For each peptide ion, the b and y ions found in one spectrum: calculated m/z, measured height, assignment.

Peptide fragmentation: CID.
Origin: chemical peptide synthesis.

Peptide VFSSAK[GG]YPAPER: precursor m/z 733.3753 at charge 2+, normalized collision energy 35
m/z: 247.144 | I: 3 = b2+
m/z: 304.162 | I: 1 = y2+
m/z: 334.176 | I: 2 = b3+
m/z: 401.214 | I: 35 = y3+
m/z: 472.251 | I: 10 = y4+
m/z: 487.756 | I: 8 = y7++
m/z: 492.245 | I: 4 = b5+
m/z: 523.275 | I: 4 = y8++
m/z: 566.791 | I: 4 = y9++
m/z: 569.304 | I: 100 = y5+
m/z: 610.307 | I: 42 = y10++
m/z: 646.320 | I: 1 = b11++
m/z: 683.841 | I: 7 = y11++
m/z: 897.446 | I: 52 = b7+
m/z: 974.505 | I: 32 = y7+
m/z: 994.499 | I: 4 = b8+
m/z: 1045.542 | I: 10 = y8+
m/z: 1065.536 | I: 24 = b9+
m/z: 1132.575 | I: 10 = y9+
m/z: 1219.607 | I: 12 = y10+
m/z: 1291.632 | I: 3 = b11+

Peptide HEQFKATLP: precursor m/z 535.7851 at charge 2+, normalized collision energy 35
m/z: 229.155 | I: 7 = y2+
m/z: 267.109 | I: 6 = b2+
m/z: 330.202 | I: 1 = y3+
m/z: 335.669 | I: 16 = b5++
m/z: 371.188 | I: 7 = b6++
m/z: 395.167 | I: 6 = b3+
m/z: 401.239 | I: 4 = y4+
m/z: 402.734 | I: 2 = y7++
m/z: 421.711 | I: 11 = b7++
m/z: 467.256 | I: 1 = y8++
m/z: 478.253 | I: 100 = b8++
m/z: 529.334 | I: 10 = y5+
m/z: 542.236 | I: 15 = b4+
m/z: 670.331 | I: 6 = b5+
m/z: 676.403 | I: 6 = y6+
m/z: 741.368 | I: 4 = b6+
m/z: 804.461 | I: 6 = y7+
m/z: 842.416 | I: 3 = b7+
m/z: 933.504 | I: 3 = y8+
m/z: 955.500 | I: 11 = b8+

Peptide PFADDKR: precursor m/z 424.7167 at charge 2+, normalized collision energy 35
m/z: 175.119 | I: 9 = y1+
m/z: 245.128 | I: 17 = b2+
m/z: 302.656 | I: 2 = y5++
m/z: 303.214 | I: 100 = y2+
m/z: 316.166 | I: 6 = b3+
m/z: 376.190 | I: 12 = y6++
m/z: 418.241 | I: 10 = y3+
m/z: 431.193 | I: 4 = b4+
m/z: 533.268 | I: 8 = y4+
m/z: 546.219 | I: 72 = b5+
m/z: 604.305 | I: 45 = y5+
m/z: 674.314 | I: 4 = b6+
m/z: 751.373 | I: 10 = y6+

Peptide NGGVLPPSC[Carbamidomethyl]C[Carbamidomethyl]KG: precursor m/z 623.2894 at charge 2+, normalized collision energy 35
m/z: 204.134 | I: 1 = y2+
m/z: 229.093 | I: 11 = b3+
m/z: 328.162 | I: 24 = b4+
m/z: 364.165 | I: 2 = y3+
m/z: 403.170 | I: 8 = y7++
m/z: 441.246 | I: 24 = b5+
m/z: 459.712 | I: 5 = y8++
m/z: 509.246 | I: 5 = y9++
m/z: 524.196 | I: 12 = y4+
m/z: 538.298 | I: 8 = b6+
m/z: 566.268 | I: 8 = y11++
m/z: 585.773 | I: 59 = b11++
m/z: 611.228 | I: 9 = y5+
m/z: 708.280 | I: 4 = y6+
m/z: 722.383 | I: 2 = b8+
m/z: 805.333 | I: 100 = y7+
m/z: 882.414 | I: 1 = b9+
m/z: 918.417 | I: 37 = y8+
m/z: 1017.486 | I: 4 = y9+
m/z: 1042.444 | I: 2 = b10+

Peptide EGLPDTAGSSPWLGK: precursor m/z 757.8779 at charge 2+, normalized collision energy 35
m/z: 300.155 | I: 2 = b3+
m/z: 317.218 | I: 2 = y3+
m/z: 512.235 | I: 1 = b5+
m/z: 600.350 | I: 14 = y5+
m/z: 608.304 | I: 100 = y12++
m/z: 613.283 | I: 2 = b6+
m/z: 664.846 | I: 7 = y13++
m/z: 684.320 | I: 6 = b7+
m/z: 687.382 | I: 9 = y6+
m/z: 741.341 | I: 2 = b8+
m/z: 774.414 | I: 5 = y7+
m/z: 828.373 | I: 1 = b9+
m/z: 831.436 | I: 30 = y8+
m/z: 902.473 | I: 12 = y9+
m/z: 915.405 | I: 3 = b10+
m/z: 1003.521 | I: 7 = y10+
m/z: 1012.458 | I: 2 = b11+
m/z: 1118.548 | I: 3 = y11+
m/z: 1198.537 | I: 1 = b12+
m/z: 1215.600 | I: 20 = y12+
m/z: 1311.622 | I: 4 = b13+

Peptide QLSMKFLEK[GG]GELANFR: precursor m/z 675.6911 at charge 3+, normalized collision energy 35
m/z: 242.150 | I: 5 = b2+
m/z: 310.679 | I: 1 = y5++
m/z: 322.187 | I: 10 = y2+
m/z: 329.182 | I: 2 = b3+
m/z: 368.197 | I: 3 = b6++
m/z: 375.201 | I: 2 = y6++
m/z: 403.711 | I: 2 = y7++
m/z: 424.739 | I: 4 = b7++
m/z: 436.230 | I: 35 = y3+
m/z: 460.222 | I: 3 = b4+
m/z: 489.260 | I: 5 = b8++
m/z: 507.267 | I: 88 = y4+
m/z: 524.780 | I: 66 = y8++
m/z: 588.317 | I: 7 = b5+
m/z: 589.302 | I: 26 = y9++
m/z: 610.329 | I: 12 = b9++
m/z: 620.352 | I: 91 = y5+
m/z: 638.840 | I: 8 = b10++
m/z: 645.844 | I: 18 = y10++
m/z: 703.361 | I: 14 = b11++
m/z: 719.378 | I: 18 = y11++
m/z: 735.386 | I: 5 = b6+
m/z: 749.394 | I: 38 = y6+
m/z: 759.903 | I: 25 = b12++
m/z: 783.425 | I: 12 = y12++
m/z: 795.421 | I: 8 = b13++
m/z: 806.416 | I: 85 = y7+
m/z: 848.470 | I: 20 = b7+
m/z: 852.443 | I: 5 = b14++
m/z: 892.462 | I: 100 = y14++
m/z: 925.977 | I: 25 = b15++
m/z: 949.004 | I: 6 = y15++
m/z: 977.512 | I: 12 = b8+
m/z: 1048.553 | I: 12 = y8+
m/z: 1177.596 | I: 4 = y9+

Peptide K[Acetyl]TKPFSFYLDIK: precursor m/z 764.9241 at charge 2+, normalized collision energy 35
m/z: 260.197 | I: 18 = y2+
m/z: 272.160 | I: 10 = b2+
m/z: 375.224 | I: 7 = y3+
m/z: 400.255 | I: 5 = b3+
m/z: 439.742 | I: 1 = b7++
m/z: 488.308 | I: 4 = y4+
m/z: 521.274 | I: 6 = b8++
m/z: 565.300 | I: 1 = y9++
m/z: 577.816 | I: 4 = b9++
m/z: 629.348 | I: 23 = y10++
m/z: 635.329 | I: 24 = b10++
m/z: 644.377 | I: 4 = b5+
m/z: 651.371 | I: 7 = y5+
m/z: 679.871 | I: 2 = y11++
m/z: 691.871 | I: 3 = b11++
m/z: 731.409 | I: 3 = b6+
m/z: 798.440 | I: 4 = y6+
m/z: 878.477 | I: 12 = b7+
m/z: 885.472 | I: 7 = y7+
m/z: 1032.540 | I: 5 = y8+
m/z: 1041.540 | I: 9 = b8+
m/z: 1129.593 | I: 100 = y9+
m/z: 1154.625 | I: 11 = b9+
m/z: 1257.688 | I: 14 = y10+
m/z: 1269.651 | I: 85 = b10+
m/z: 1358.735 | I: 2 = y11+
m/z: 1382.735 | I: 20 = b11+

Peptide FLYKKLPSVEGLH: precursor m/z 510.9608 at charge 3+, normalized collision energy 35
m/z: 156.077 | I: 22 = y1+
m/z: 261.160 | I: 20 = b2+
m/z: 269.161 | I: 3 = y2+
m/z: 326.182 | I: 7 = y3+
m/z: 369.693 | I: 59 = y7++
m/z: 397.252 | I: 12 = b6++
m/z: 424.223 | I: 31 = b3+
m/z: 426.235 | I: 10 = y8++
m/z: 445.779 | I: 5 = b7++
m/z: 455.225 | I: 19 = y4+
m/z: 489.295 | I: 3 = b8++
m/z: 490.282 | I: 24 = y9++
m/z: 538.829 | I: 3 = b9++
m/z: 552.318 | I: 3 = b4+
m/z: 554.293 | I: 37 = y5+
m/z: 603.350 | I: 5 = b10++
m/z: 631.861 | I: 8 = b11++
m/z: 635.861 | I: 100 = y11++
m/z: 641.325 | I: 17 = y6+
m/z: 680.413 | I: 14 = b5+
m/z: 688.403 | I: 46 = b12++
m/z: 692.403 | I: 14 = y12++
m/z: 738.378 | I: 36 = y7+
m/z: 793.497 | I: 25 = b6+
m/z: 851.462 | I: 7 = y8+
m/z: 979.557 | I: 8 = y9+